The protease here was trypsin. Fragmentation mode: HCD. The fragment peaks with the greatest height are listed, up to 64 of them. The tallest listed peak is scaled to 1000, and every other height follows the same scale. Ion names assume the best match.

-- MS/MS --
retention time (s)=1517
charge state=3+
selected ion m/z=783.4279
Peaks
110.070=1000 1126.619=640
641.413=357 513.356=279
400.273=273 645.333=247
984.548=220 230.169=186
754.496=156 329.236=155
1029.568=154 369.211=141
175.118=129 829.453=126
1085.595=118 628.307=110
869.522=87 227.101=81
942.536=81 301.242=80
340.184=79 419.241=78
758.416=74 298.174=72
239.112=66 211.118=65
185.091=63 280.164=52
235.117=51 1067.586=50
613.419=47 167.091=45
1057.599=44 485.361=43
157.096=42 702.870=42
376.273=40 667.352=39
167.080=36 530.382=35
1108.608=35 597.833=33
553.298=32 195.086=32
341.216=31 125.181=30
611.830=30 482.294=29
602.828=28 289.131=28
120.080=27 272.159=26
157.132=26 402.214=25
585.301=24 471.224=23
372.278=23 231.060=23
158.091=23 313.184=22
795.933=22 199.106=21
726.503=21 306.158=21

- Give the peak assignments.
  immonium H: 110.070
y10: 1126.619
b4: 641.413
b3: 513.356
b2: 400.273
y5: 645.333
b7: 984.548
cleaved tag: 230.169
b5: 754.496
b1: 329.236
y9: 1029.568
internal-PSLA: 369.211
y1: 175.118
y7: 829.453
b8: 1085.595
y5-NH3: 628.307
b6: 869.522
internal-PE: 227.101
y8: 942.536
a1: 301.242
internal-IPE: 340.184
y3: 419.241
y6: 758.416
internal-PSL: 298.174
internal-TH: 239.112
internal-TH-CO: 211.118
internal-PS: 185.091
internal-PSL-H2O: 280.164
internal-HP: 235.117
b8-H2O: 1067.586
a4: 613.419
a8: 1057.599
a3: 485.361
internal-PS-CO: 157.096
internal-PS-H2O: 167.080
y10-H2O: 1108.608
b9^2: 611.830
internal-PSLAI: 482.294
b9-H2O^2: 602.828
y2-NH3: 289.131
internal-SLA: 272.159
y3-NH3: 402.214
internal-PELM: 471.224
a2: 372.278
internal-N[Deamidated]D: 231.060
y1-NH3: 158.091
internal-AIQ: 313.184
b13^2: 795.933
internal-PE-CO: 199.106
a5: 726.503
y2: 306.158

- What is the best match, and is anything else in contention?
  [TMT6plex]-VAIQLN[Deamidated]DTHPSLAIPELMR (secure)